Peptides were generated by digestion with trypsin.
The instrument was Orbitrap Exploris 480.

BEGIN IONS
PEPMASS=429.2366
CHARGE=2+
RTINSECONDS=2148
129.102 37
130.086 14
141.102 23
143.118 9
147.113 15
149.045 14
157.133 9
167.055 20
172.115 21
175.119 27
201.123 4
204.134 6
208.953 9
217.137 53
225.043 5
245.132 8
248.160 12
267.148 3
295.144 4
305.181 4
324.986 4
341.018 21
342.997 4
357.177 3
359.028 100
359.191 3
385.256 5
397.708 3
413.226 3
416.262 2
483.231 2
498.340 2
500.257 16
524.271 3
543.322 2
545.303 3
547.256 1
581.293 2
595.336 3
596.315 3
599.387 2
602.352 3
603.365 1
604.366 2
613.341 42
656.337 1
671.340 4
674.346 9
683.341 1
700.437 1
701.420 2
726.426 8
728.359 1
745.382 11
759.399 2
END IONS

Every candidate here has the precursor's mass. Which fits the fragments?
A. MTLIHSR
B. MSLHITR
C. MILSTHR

C - MILSTHR. b and y ions with a match: 4 for A, 3 for B and 6 for C.

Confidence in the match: 0.98
Fragment assignments: 217.137 -> a(2) | 613.341 -> y(5) | 175.119 -> y(1) | 500.257 -> y(4) | 726.426 -> y(6) | 245.132 -> b(2) | 596.315 -> y(5)-17 | 413.226 -> y(3) | 595.336 -> y(5)-18 | 483.231 -> y(4)-17